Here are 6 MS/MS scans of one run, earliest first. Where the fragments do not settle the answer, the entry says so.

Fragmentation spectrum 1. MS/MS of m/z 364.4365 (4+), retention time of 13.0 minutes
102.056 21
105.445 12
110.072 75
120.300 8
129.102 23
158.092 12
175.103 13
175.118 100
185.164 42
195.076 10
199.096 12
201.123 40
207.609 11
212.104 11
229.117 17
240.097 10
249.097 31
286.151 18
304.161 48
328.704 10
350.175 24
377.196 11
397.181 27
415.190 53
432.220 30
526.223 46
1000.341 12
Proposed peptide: no reliable match

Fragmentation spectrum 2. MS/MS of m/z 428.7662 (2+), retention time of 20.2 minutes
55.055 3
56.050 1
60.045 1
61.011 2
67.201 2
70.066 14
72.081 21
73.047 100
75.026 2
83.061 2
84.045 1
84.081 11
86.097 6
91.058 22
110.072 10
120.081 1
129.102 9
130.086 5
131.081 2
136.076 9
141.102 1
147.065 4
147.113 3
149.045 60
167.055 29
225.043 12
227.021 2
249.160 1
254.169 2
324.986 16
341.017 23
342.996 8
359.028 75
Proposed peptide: unassigned

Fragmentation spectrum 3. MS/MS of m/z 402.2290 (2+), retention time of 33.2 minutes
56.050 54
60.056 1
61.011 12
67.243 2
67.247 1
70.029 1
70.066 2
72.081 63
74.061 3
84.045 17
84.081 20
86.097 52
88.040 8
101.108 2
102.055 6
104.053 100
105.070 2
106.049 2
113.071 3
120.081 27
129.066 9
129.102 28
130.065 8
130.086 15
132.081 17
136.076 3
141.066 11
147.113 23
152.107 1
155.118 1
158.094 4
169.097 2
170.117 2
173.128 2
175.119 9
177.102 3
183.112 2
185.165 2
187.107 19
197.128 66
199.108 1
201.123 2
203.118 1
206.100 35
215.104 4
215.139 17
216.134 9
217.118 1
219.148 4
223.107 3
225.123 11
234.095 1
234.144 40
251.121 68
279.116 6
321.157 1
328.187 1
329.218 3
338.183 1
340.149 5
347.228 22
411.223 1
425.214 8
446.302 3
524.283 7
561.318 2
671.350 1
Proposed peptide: ELDVLSK (90%)
Theoretical neutral mass: 802.4436 Da; Precursor error: -0.2 ppm; Protein match: Phosphoglycerate kinase (pgk, A0A0B6ALM1); Order not shown by the fragments: E1-L2
Fragment ions: V immonium (72.08), E-H2O immonium (84.05), K-NH3 immonium (84.08), L/I immonium (86.10), D immonium (88.04), K immonium (101.11), a1 (102.06), y1-H2O (129.10), y1-NH3 (130.09), y1 (147.11), a2 (215.14), y2-H2O (216.13), y2-NH3 (217.12), b2-H2O (225.12), y2 (234.14), internal-LDV (328.19), y3-H2O (329.22), b3-H2O (340.15), y3 (347.23), y4 (446.30), y5 (561.32)

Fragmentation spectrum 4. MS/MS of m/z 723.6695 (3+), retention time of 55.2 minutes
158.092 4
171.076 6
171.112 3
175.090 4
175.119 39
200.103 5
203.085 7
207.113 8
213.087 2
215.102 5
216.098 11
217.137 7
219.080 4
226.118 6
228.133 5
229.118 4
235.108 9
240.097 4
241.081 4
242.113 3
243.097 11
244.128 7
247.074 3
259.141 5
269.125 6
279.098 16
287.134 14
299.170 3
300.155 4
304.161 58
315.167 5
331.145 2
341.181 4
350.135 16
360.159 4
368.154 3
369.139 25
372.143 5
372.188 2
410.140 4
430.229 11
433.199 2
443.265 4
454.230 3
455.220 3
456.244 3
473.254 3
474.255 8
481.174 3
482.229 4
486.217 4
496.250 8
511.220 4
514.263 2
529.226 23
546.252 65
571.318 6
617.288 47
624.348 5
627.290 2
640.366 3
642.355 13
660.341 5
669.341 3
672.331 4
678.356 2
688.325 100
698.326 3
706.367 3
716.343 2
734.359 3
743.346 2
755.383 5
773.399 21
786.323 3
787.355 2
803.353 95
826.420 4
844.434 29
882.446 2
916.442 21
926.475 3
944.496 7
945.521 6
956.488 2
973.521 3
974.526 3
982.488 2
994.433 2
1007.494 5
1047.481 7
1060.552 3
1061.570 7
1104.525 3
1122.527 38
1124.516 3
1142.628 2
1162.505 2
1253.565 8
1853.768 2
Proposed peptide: no confident match

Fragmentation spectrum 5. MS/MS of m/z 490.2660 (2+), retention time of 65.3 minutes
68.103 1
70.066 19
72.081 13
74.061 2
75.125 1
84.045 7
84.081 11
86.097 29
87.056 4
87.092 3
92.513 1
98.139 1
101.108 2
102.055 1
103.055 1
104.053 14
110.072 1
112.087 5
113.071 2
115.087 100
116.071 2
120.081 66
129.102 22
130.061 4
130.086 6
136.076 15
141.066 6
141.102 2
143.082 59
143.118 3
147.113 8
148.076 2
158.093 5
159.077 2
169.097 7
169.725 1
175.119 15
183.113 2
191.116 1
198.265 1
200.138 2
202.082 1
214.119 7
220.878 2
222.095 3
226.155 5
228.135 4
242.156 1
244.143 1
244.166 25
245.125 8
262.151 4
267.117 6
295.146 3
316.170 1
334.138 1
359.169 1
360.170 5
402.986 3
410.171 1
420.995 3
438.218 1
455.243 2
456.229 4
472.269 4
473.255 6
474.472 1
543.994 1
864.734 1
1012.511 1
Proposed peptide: no reliable match

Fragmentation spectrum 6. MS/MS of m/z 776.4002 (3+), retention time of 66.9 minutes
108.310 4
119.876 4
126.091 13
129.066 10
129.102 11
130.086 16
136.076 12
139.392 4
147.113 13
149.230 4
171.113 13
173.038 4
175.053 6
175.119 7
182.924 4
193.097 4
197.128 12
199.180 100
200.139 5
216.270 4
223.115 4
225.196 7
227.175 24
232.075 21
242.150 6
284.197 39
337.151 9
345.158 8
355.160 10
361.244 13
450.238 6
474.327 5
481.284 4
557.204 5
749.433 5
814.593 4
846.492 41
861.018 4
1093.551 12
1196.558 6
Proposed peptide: no reliable match

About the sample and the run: The sample originates from Priestia megaterium NBRC 15308 = ATCC 14581. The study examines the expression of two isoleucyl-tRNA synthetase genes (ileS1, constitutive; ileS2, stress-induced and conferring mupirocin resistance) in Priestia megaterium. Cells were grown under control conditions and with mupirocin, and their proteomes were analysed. Conditions of this sample: strain: NBRC 15308 (ATCC 14581). Enzyme used for proteolysis: trypsin. Spectra were acquired on Q Exactive.